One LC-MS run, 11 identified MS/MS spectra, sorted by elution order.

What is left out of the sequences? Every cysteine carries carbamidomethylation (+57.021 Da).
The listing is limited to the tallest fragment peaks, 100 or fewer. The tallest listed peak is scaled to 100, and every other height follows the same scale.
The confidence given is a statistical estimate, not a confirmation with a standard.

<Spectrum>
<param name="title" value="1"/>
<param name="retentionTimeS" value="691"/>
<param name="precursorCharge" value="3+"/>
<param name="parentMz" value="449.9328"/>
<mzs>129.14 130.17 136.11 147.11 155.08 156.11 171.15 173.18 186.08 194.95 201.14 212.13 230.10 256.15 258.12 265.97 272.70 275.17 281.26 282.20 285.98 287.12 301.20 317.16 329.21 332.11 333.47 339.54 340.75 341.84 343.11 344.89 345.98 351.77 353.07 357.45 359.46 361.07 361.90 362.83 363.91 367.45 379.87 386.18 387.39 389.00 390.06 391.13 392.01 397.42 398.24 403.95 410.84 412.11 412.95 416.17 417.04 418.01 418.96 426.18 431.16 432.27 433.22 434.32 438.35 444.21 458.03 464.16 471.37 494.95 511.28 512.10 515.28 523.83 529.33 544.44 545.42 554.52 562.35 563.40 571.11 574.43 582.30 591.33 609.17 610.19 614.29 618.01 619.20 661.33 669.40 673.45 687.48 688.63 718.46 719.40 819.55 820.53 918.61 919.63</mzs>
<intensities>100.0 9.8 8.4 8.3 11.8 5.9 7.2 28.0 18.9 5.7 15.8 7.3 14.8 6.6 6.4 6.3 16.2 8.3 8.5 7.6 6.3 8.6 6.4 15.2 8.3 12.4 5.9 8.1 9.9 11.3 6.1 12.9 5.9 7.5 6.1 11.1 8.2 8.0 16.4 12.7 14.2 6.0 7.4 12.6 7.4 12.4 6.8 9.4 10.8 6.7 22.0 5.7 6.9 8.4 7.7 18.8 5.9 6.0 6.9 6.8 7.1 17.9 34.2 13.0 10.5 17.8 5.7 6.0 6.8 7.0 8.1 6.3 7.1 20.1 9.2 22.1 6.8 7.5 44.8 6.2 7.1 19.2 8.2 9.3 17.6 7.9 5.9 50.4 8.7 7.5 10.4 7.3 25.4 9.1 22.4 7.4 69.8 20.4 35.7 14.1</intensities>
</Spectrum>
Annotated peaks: y1-H2O 129.14, y1 147.11, a2 173.18, b2 201.14, y2 275.17, y4 433.22, y4+i 434.32, prec-H2O^3 444.21, y10^2 523.83, b5 529.33, y5 562.35, y5+i 563.40, y11^2 574.43, y12^2 618.01, b7-H2O 669.40, b7 687.48, b7+i 688.63, y7 718.46, y7+i 719.40, y8 819.55, y8+i 820.53, y9 918.61, y9+i 919.63
Top candidate: LSTKVTGVETGKK 0.99
Molecular formula: C58H106N16O20 | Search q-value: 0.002

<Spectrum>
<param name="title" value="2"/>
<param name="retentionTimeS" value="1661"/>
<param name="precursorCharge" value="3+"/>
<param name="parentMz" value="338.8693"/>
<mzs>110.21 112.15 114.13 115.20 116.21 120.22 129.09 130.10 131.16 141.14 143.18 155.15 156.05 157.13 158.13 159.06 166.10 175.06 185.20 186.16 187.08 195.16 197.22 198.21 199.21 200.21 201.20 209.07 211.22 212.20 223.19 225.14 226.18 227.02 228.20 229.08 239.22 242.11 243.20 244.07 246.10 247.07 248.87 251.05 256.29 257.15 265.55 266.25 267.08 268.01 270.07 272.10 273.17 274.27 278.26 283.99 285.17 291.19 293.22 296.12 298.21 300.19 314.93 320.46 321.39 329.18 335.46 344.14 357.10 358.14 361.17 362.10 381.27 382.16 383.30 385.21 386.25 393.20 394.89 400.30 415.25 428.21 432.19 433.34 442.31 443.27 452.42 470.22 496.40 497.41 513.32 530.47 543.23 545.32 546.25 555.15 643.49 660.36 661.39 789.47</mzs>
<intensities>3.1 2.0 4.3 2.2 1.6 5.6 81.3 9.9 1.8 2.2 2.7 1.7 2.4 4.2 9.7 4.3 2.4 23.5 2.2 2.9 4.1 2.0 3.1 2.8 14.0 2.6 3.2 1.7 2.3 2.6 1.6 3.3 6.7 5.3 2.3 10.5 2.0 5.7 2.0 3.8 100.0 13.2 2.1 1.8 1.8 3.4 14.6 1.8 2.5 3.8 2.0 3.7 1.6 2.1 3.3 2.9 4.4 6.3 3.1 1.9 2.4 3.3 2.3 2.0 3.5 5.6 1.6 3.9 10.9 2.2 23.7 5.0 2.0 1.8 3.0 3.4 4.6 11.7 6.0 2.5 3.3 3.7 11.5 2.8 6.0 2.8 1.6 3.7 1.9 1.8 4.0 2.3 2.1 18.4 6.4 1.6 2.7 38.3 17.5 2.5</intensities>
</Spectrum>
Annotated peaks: y1-NH3 158.13, y1 175.06, a2 199.21, y2-NH3 229.08, y2 246.10, y3 361.17, y3+i 362.10, y4 432.19, y4+i 433.34, b4 470.22, y5 545.32, y5+i 546.25, y6 660.36, y6+i 661.39
Top candidate: ILKDLADAR 0.99
Molecular formula: C44H79N13O14 | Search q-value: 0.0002 | Protein's organism: Methylorubrum extorquens

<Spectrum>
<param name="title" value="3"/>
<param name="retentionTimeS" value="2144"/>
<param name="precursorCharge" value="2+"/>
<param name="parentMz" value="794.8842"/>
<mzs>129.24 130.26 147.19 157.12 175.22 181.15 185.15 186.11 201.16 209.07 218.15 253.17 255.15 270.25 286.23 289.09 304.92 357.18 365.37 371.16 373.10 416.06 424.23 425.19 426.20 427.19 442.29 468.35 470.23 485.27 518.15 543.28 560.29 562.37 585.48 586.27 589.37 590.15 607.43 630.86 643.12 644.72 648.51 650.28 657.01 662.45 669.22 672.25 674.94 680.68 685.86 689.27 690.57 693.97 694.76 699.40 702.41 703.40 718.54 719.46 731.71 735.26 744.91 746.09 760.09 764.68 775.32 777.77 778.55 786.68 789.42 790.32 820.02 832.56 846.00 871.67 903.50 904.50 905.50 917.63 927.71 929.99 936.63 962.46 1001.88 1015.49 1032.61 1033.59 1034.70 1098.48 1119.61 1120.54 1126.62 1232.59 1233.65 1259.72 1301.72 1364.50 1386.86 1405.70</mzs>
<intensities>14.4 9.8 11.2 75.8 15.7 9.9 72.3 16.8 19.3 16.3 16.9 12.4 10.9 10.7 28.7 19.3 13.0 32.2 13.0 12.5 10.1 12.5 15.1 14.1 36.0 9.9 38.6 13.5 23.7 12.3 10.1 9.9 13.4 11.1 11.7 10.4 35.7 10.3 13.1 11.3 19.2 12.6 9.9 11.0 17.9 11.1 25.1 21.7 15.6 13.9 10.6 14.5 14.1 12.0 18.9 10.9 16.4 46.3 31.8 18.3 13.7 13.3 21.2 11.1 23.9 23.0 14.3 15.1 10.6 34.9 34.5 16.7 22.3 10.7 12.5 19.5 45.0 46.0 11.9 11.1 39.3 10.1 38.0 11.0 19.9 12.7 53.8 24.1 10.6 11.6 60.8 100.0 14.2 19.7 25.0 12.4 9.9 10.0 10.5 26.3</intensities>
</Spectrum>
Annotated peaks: y1 147.19, a2 157.12, b2 185.15, y2-NH3 201.16, y2 218.15, y3 289.09, b4 357.18, y4 426.20, y4+i 427.19, a5 442.29, b5 470.23, y10^2 560.29, y5 589.37, y6 718.54, y6+i 719.46, y7 789.42, y7+i 790.32, y8 903.50, y9-NH3 1015.49, y9 1032.61, y9+i 1033.59, y10 1119.61, y11 1232.59
Top candidate: ALGDLSENAEYHAAK 0.99
Molecular formula: C68H105N19O25 | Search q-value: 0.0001 | Protein's organism: Methylorubrum extorquens

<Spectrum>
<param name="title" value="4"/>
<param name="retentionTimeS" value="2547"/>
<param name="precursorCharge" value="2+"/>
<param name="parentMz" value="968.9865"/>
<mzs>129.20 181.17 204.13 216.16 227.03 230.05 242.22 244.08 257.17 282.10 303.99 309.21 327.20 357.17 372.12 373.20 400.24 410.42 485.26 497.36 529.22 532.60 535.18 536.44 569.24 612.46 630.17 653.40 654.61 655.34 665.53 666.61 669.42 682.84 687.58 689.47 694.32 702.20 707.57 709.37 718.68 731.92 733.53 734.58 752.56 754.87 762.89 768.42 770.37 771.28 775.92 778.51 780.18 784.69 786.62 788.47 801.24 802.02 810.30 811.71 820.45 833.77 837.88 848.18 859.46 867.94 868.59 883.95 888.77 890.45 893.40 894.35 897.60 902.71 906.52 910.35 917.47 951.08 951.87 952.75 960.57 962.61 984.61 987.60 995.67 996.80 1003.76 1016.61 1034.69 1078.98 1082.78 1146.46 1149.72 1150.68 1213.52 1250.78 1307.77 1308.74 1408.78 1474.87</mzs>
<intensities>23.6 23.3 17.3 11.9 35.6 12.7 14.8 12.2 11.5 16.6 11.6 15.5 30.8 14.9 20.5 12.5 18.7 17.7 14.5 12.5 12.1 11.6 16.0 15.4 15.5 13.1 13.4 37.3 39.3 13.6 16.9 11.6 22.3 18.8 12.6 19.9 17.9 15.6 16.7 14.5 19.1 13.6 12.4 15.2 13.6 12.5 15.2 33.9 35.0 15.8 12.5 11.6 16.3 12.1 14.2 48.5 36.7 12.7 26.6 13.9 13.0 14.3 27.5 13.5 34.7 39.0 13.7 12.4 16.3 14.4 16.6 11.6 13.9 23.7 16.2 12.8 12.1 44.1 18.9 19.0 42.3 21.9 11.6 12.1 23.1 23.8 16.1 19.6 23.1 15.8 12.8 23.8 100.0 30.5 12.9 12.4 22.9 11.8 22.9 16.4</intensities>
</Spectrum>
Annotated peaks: y2 244.08, b3-H2O 282.10, y4 485.26, b5 529.22, y6 653.40, y14^2 654.61, b7-H2O 669.42, b8-H2O 770.37, b8-H2O+i 771.28, b8 788.47, y18^2 867.94, y10 995.67, y12 1149.72, y12+i 1150.68, y13 1250.78, y14 1307.77, y14+i 1308.74, y15 1408.78
Top candidate: SDPTQTGTPGSGPTPALKQP 0.99
Molecular formula: C82H133N23O31 | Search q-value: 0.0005

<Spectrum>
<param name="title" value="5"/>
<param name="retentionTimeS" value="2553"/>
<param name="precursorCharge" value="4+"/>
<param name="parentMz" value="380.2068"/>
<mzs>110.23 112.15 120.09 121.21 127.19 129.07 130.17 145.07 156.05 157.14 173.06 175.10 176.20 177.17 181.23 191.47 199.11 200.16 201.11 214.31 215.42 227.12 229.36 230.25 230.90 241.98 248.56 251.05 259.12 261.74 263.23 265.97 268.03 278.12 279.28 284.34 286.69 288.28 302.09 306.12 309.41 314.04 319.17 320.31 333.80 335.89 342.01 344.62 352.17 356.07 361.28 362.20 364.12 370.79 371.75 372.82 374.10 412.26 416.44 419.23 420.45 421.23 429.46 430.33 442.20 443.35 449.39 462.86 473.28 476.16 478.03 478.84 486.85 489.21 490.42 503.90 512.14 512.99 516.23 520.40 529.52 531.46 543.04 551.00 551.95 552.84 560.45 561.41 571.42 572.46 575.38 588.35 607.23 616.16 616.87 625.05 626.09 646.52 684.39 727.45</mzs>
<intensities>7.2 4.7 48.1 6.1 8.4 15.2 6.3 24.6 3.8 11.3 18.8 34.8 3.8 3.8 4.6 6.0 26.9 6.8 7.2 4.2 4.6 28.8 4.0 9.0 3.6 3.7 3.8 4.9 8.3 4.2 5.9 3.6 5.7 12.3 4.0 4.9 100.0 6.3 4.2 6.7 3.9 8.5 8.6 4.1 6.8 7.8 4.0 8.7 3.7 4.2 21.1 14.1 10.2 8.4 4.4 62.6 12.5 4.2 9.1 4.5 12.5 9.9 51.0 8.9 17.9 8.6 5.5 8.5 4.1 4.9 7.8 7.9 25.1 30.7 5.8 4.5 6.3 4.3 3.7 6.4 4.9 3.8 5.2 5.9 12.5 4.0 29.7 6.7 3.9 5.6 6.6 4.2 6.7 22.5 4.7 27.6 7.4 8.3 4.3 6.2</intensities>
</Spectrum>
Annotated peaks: imm(F) 120.09, a2 145.07, y1-H2O 157.14, b2 173.06, y1 175.10, y3^2 230.25, y7^3 or y4^2 286.69, y6^2 372.82, y9^3 374.10, b8^2 416.44, y7^2 429.46, y3-NH3 442.20, y8^2 486.85, y9^2 560.45, y4 572.46, y10^2 625.05
Top candidate: ATPEFDLGDIKRR 0.99
Molecular formula: C66H108N20O21 | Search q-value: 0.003 | Protein's organism: Methylorubrum extorquens

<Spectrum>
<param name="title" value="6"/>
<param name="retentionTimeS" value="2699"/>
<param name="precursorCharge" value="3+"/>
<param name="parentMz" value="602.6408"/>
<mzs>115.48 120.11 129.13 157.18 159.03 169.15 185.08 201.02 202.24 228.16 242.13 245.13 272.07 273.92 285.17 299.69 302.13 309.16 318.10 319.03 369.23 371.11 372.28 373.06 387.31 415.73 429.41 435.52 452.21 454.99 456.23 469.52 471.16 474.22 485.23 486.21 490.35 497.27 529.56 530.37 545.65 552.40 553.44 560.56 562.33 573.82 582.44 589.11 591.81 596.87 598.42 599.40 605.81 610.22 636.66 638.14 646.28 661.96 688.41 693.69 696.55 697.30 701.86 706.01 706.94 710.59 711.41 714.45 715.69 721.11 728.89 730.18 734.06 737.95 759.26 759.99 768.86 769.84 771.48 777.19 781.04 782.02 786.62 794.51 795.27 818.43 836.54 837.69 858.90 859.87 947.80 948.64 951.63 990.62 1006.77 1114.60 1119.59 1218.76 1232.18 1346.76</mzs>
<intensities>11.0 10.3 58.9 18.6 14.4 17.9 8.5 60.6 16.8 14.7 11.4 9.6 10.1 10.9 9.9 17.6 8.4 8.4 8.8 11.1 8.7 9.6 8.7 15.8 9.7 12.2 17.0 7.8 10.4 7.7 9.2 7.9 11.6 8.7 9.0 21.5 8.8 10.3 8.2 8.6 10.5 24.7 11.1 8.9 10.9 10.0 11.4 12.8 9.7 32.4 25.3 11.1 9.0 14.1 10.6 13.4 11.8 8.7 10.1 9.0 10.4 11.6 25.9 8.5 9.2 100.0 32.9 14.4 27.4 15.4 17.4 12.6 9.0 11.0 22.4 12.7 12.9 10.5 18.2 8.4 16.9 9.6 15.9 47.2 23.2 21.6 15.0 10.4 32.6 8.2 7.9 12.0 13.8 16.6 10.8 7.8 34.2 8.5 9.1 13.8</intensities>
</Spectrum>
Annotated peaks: b5 469.52, b11^2 646.28, b12^2 710.59, b13^2 759.26, b14^2 794.51, b8 858.90, b8+i 859.87, y8 948.64
Top candidate: LKGAVEPYFREEPAEA 0.99
Molecular formula: C82H124N20O26 | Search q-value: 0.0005 | Protein's organism: Methylorubrum extorquens

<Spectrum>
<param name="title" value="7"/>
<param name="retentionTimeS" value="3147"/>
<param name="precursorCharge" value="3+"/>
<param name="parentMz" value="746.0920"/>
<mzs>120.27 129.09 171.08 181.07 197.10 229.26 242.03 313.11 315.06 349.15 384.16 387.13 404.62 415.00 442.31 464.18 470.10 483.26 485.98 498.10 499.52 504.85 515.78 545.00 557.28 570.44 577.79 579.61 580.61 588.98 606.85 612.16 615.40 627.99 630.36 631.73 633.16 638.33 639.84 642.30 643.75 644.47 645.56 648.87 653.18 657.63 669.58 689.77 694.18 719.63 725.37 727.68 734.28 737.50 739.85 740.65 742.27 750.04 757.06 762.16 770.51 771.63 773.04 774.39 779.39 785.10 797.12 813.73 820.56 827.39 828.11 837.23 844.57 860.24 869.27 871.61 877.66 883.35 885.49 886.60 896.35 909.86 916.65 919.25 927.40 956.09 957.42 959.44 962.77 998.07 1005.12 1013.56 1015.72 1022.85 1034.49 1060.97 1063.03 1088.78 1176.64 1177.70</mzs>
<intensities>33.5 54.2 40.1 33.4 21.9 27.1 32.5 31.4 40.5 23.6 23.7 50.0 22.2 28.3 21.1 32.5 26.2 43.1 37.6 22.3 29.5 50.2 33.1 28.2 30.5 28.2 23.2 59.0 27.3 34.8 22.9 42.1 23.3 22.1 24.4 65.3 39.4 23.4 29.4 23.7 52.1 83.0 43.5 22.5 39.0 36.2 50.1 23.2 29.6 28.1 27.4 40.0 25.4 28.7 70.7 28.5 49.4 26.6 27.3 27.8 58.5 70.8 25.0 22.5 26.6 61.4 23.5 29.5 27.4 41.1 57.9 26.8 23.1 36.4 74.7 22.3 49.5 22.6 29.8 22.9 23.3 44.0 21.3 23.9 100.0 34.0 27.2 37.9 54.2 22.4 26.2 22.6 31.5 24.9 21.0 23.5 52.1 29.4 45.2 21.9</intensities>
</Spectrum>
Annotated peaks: b2 171.08, b3 242.03, b4 313.11, b5 384.16, y4 442.31, b6 483.26, y5 499.52, y6 570.44, b12^2 579.61, y12^2 588.98, y13^2 638.33, y19^3 642.30, y7 669.58, b15^2 734.28, y8 770.51, y15^2 771.63, y16^2 828.11, y9 871.61, y17^2 877.66, y18^2 927.40, y19^2 962.77, y20^2 998.07, y12 1176.64, y12+i 1177.70
Top candidate: VAAAAVVLHEVPAHTTVAGVPAR 0.99
Molecular formula: C100H166N30O28 | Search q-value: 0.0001 | Protein's organism: Methylorubrum extorquens

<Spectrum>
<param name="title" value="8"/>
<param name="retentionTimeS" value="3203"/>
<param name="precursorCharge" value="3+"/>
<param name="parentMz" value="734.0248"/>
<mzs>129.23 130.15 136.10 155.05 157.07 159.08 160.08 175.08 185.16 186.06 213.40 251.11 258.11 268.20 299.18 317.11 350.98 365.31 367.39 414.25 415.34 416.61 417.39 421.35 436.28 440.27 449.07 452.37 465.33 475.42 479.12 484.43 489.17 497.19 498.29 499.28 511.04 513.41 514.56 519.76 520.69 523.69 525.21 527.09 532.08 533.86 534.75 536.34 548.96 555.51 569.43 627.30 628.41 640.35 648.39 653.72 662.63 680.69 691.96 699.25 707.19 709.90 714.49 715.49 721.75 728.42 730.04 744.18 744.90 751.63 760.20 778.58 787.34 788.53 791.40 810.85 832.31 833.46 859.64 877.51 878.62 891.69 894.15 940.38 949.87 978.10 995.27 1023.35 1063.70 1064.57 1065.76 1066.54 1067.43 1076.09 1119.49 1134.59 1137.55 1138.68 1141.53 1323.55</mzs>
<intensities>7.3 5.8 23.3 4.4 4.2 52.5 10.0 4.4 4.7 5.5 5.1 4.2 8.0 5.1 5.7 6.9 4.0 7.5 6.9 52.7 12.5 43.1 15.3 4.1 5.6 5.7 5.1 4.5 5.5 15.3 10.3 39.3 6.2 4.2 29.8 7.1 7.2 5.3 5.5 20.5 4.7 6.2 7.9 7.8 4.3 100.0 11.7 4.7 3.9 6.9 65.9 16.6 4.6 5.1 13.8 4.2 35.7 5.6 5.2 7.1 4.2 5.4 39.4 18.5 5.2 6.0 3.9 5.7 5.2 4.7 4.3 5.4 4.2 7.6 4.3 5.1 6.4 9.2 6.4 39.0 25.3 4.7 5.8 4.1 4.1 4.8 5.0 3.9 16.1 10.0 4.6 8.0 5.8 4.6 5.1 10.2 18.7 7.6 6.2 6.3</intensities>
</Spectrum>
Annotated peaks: imm(Y) 136.10, b2 157.07, imm(W) 159.08, y4 414.25, y4+i 415.34, b8^2 416.61, b9^2 498.29, y5 513.41, b10^2 533.86, b11^2 569.43, y6 627.30, y6+i 628.41, b12^2 662.63, y7 714.49, y7+i 715.49, b14^2 787.34, b8 832.31, y8 877.51, y8+i 878.62, y9 1063.70, y9+i 1064.57, b10 1066.54, b10+i 1067.43, b11-H2O 1119.49, y10 1134.59, b11 1137.55, b11+i 1138.68, b12 1323.55
Top candidate: VGAQHSHDYAAWYSNVPGLK 0.99
Molecular formula: C100H142N28O29 | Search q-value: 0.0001

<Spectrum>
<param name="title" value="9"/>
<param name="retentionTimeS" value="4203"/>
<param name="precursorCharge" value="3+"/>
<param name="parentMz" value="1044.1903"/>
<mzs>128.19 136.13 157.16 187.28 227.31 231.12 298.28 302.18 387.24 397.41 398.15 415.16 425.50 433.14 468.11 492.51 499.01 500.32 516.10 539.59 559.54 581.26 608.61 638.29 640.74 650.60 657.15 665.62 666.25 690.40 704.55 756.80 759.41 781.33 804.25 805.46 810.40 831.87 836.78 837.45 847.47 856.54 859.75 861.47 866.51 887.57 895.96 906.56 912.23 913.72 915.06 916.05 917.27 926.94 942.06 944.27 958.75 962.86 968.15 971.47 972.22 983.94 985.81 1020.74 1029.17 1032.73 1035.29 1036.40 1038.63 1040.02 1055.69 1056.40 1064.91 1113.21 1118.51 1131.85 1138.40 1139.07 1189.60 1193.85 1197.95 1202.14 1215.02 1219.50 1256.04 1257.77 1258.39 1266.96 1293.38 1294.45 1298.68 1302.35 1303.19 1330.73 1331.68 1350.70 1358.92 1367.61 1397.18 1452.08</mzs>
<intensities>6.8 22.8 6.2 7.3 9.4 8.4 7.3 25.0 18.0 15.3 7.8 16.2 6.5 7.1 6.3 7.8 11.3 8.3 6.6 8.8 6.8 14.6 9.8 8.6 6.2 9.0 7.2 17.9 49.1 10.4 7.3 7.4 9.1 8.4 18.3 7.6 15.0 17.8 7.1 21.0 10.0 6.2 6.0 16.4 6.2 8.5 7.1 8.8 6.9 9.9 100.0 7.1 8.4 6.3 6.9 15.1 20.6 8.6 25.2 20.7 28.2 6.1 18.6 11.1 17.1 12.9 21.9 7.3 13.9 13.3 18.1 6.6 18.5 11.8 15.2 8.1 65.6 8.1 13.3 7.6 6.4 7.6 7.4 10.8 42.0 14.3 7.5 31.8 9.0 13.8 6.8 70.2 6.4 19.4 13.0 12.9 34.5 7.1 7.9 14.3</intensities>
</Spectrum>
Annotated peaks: y1-H2O 157.16, b2 231.12, b3 302.18, a4 387.24, b4 or y3-H2O 415.16, y3 433.14, a5 500.32, y11^2 666.25, y20^3 759.41, b8 856.54, y15^2 866.51, y16^2 915.06, y17^2 971.47, y18^2 1029.17, y19-H2O^2 1055.69, y19^2 1064.91, y9 1118.51, y20^2 1138.40, b11 1189.60, y21^2 1202.14, y22-H2O^2 1257.77, y22^2 1266.96, y23^2 1302.35, y11 1330.73, y11+i 1331.68, y24^2 1358.92
Top candidate: TEALLAEQFADIPGTKDPDSVTLREEER 0.99
Molecular formula: C134H216N36O50 | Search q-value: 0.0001 | Protein's organism: Methylorubrum extorquens

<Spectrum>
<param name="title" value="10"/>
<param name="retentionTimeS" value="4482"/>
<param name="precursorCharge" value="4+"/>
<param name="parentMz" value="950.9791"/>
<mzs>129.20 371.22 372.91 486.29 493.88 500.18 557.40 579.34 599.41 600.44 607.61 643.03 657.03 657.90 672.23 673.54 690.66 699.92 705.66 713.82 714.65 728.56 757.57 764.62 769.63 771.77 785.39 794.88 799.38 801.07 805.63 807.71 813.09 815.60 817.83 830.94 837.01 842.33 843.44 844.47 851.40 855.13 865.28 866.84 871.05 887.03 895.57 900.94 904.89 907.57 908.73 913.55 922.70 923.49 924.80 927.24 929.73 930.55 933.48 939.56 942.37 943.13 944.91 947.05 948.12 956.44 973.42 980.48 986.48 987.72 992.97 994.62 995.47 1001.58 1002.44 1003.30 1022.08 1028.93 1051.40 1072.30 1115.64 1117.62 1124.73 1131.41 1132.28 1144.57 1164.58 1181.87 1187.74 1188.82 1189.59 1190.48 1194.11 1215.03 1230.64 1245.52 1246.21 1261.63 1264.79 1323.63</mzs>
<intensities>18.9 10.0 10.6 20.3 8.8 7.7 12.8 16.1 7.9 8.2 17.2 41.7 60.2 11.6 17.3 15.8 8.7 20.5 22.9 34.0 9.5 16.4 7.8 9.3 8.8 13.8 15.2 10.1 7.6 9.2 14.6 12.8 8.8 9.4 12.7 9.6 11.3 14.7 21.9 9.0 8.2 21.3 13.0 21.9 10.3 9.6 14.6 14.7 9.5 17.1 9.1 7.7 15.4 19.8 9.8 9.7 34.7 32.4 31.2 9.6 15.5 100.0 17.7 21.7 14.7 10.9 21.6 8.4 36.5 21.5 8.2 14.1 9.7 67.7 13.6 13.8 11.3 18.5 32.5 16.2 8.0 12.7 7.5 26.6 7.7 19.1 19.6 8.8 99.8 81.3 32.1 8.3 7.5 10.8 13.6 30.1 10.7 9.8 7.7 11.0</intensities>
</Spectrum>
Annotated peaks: b3 371.22, y4-NH3 500.18, y18-H2O^3 599.41, b13^2 657.03, b14^2 713.82, y14^2 728.56, b8-H2O 895.57, y18^2 907.57, b8 913.55, b28^3 933.48, b19^2 994.62, y20^2 1001.58, y21^2 1051.40, y22^2 1131.41, y35^3 or y11-NH3 1187.74, y24^2 1245.52, y12 1261.63
Top candidate: IKEISRGEGADGVIDCVGMEASAGHGLSSVISTLQEK 0.99
Molecular formula: C158H266N46O58S2 | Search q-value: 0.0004

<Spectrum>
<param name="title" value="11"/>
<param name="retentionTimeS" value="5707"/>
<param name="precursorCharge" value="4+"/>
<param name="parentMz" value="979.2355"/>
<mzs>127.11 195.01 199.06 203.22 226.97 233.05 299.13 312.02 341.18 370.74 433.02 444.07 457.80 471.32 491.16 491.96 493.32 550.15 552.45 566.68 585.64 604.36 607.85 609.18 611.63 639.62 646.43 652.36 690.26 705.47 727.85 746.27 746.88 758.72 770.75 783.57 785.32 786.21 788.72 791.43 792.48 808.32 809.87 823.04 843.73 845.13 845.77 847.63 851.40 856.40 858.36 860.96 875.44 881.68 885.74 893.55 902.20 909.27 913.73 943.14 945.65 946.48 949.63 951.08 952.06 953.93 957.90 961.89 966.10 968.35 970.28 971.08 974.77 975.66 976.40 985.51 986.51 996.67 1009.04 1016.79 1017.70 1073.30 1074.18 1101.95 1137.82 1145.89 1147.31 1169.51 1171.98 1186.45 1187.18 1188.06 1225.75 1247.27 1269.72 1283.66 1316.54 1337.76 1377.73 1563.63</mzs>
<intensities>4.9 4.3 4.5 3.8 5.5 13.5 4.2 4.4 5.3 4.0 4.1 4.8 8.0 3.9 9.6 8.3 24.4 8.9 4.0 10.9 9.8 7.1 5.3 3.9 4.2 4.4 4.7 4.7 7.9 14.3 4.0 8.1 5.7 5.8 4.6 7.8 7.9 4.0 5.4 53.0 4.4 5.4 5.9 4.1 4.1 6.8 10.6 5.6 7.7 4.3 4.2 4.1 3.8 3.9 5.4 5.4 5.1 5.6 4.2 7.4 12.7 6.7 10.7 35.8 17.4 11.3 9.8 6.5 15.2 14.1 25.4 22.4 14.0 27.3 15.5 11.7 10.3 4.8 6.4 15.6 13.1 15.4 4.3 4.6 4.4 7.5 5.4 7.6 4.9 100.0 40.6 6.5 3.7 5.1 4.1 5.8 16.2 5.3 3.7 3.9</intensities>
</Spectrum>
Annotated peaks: b2 203.22, y4 or b9^2 493.32, b10^2 550.15, b11^2 585.64, b6-H2O 652.36, b7 783.57, y21^3 or y7-NH3 791.43, y7 808.32, y22^3 845.77, y17^2 951.08, b9-NH3 968.35, prec-H2O^4 974.77, b9 985.51, y18^2 1016.79, y19^2 1073.30, y20^2 1137.82, b11 1169.51, y21^2 1186.45, b12 1283.66, y23^2 1316.54
Top candidate: MAEKPLIMALANPYPEIMPDLAEQARPDAMICTGR 0.99
Molecular formula: C169H277N45O51S5 | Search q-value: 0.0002

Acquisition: Taxon: Methylorubrum extorquens PA1. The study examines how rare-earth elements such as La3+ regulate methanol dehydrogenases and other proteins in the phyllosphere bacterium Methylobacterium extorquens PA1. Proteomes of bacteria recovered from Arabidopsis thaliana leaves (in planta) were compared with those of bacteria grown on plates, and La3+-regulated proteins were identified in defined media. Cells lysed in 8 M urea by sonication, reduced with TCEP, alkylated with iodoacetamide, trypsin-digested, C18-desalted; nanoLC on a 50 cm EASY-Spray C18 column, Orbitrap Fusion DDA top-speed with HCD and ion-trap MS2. Sample conditions: strain: PA1; material: bacterial cells; setting: in planta (Arabidopsis thaliana phyllosphere). The digesting enzyme was trypsin. Setup: Orbitrap Fusion, HCD. Fragments were measured at unit resolution, so match them within 0.5 m/z.